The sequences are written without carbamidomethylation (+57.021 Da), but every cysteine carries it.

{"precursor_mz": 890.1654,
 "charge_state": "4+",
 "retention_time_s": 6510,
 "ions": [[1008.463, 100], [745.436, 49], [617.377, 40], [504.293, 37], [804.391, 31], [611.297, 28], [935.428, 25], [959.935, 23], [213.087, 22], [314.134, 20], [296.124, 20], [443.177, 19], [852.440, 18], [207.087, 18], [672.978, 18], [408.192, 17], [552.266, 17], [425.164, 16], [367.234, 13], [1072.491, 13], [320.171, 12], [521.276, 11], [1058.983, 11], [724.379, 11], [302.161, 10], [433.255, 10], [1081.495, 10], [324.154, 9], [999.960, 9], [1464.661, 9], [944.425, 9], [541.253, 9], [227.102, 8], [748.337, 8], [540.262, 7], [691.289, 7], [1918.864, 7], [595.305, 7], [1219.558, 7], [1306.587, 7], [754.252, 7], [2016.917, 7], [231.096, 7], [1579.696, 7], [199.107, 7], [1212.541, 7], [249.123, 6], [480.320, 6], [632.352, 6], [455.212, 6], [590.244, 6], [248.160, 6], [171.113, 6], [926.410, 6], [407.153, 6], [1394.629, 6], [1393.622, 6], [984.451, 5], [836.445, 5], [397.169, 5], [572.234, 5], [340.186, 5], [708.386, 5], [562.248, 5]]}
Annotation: [(248.160, "y2"), (408.192, "y3"), (521.276, "y4"), (804.391, "y7"), (935.428, "y8"), (1072.491, "y9"), (1219.558, "y10"), (1306.587, "y11"), (1393.622, "y12"), (1464.661, "y13"), (1579.696, "y14"), (1918.864, "y17"), (959.935, "y17++"), (1008.463, "y18++"), (1058.983, "y19++"), (540.262, "b4"), (611.297, "b5"), (724.379, "b6"), (852.440, "b7"), (171.113, "int(TP-CO)"), (199.107, "int(TP)"), (213.087, "int(PD)"), (227.102, "int(PE)"), (231.096, "int(TE)"), (249.123, "int(FT)"), (296.124, "int(PDT-H2O)"), (314.134, "int(PDT)"), (324.154, "int(PPE)"), (340.186, "int(PEL)"), (443.177, "int(PDTE)"), (455.212, "int(PELD)"), (552.266, "int(PPELD)"), (590.244, "int(PDTEF)"), (691.289, "int(PDTEFT)"), (1394.629, "y12 iso1")]
Likeliest peptide: H(+15.99)CILAIQPDTEFTPPELDASSFHMGPELCTK
How sure: favoured

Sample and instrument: The biological source of the sample is Salmo salar. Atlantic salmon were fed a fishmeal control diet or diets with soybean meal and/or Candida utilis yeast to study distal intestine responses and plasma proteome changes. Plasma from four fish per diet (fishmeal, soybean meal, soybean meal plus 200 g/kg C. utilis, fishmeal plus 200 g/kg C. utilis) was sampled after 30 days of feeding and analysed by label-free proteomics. Proteins were proteolysed with trypsin. Instrument of acquisition: Q Exactive.